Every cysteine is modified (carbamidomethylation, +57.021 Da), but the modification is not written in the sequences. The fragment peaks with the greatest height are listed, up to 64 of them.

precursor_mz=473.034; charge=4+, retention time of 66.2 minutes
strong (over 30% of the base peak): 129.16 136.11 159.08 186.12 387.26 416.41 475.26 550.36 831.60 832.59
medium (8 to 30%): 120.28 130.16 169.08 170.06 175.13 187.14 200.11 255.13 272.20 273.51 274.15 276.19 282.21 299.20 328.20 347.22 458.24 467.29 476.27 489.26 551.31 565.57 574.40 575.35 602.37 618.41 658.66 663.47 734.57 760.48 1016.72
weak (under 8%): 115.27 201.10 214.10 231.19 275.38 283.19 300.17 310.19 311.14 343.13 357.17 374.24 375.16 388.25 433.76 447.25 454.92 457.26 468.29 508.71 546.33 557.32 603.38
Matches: {"KAQFVWLGKPAIYLVR": "99%"}
Chemical formula: C93H145N23O19 | Share of listed intensity explained: 61% | Backbone bonds with an ion: 13 of 15 | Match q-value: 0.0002 | Residues whose order the peaks leave open: K1-A2, G8-K9
Ions assigned: 136.11 -> immonium Y, 159.08 -> immonium W, 175.13 -> y_1+, 200.11 -> b_2+, 274.15 -> y_2+, 310.19 -> b_3-H2O+, 311.14 -> b_3-NH3+, 328.20 -> b_3+, 387.26 -> y_3+, 388.25 -> y_3+ 13C, 416.41 -> y_7++, 458.24 -> b_4-NH3+, 475.26 -> b_4+, 476.27 -> b_4+ 13C, 508.71 -> y_9++, 546.33 -> a_5+, 550.36 -> y_4+, 551.31 -> y_4+ 13C, 557.32 -> b_5-NH3+, 565.57 -> y_10++, 574.40 -> b_5+, 575.35 -> b_5+ 13C, 658.66 -> y_11++, 663.47 -> y_5+, 734.57 -> y_6+, 760.48 -> b_6+, 831.60 -> y_7+, 832.59 -> y_7+ 13C, 1016.72 -> y_9+

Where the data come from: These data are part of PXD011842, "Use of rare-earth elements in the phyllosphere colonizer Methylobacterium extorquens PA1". The sample analysed here came from Methylorubrum extorquens PA1. Conditions of this sample: strain: PA1; material: bacterial cells. Digestion enzyme: trypsin. Recorded with HCD fragmentation (instrument: Orbitrap Fusion). Fragment masses are of low resolution, good to about 0.5 m/z.